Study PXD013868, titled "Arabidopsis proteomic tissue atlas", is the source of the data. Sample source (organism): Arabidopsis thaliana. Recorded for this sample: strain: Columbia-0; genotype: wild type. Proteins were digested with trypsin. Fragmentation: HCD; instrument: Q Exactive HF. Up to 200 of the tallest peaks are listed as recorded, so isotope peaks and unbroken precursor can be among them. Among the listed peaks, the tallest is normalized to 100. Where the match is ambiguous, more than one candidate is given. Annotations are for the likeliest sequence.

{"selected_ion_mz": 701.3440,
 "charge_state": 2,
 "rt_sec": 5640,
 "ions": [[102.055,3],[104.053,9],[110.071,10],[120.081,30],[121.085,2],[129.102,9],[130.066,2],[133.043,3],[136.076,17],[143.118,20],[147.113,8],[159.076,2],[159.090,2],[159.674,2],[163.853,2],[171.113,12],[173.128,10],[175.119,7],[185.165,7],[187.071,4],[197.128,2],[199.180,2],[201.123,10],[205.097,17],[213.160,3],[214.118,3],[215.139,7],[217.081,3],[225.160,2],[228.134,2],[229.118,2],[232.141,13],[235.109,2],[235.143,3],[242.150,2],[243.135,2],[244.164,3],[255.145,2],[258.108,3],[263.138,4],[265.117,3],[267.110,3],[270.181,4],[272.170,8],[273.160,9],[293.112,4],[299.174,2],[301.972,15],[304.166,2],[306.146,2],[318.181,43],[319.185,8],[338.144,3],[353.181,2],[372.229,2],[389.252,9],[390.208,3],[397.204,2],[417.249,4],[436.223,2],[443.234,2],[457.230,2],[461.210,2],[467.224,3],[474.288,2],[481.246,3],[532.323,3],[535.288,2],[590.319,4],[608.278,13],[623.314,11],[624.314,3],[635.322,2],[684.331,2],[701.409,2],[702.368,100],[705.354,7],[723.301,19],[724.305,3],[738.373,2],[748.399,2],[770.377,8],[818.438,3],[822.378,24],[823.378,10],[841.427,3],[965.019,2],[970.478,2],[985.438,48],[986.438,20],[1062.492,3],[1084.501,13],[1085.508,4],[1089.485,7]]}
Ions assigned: 120.081 immonium F; 121.085 immonium F isotope; 136.076 immonium Y; 143.118 internal GL-CO; 171.113 internal GL; 175.119 y(1)+; 185.165 internal LV-CO; 205.097 b(2)+; 213.160 internal LV; 232.141 y(2)+; 235.143 internal VY-CO; 263.138 internal VY; 270.181 internal GLV; 318.181 b(3)+; 319.185 b(3)+ isotope; 389.252 a(4)+; 417.249 b(4)+; 461.210 y(4)+; 608.278 y(5)+; 723.301 y(6)+; 724.305 y(6)+ isotope; 822.378 y(7)+; 823.378 y(7)+ isotope; 985.438 y(8)+; 986.438 y(8)+ isotope; 1084.501 y(9)+; 1085.508 y(9)+ isotope
Best candidate: FGLVYVDFNDGR
Assignment confidence: 99%
Runners-up: -
Bond coverage: 9 of 11
Observed mass: 1400.673 Da
Order taken from the database: F1-G2, N9-D10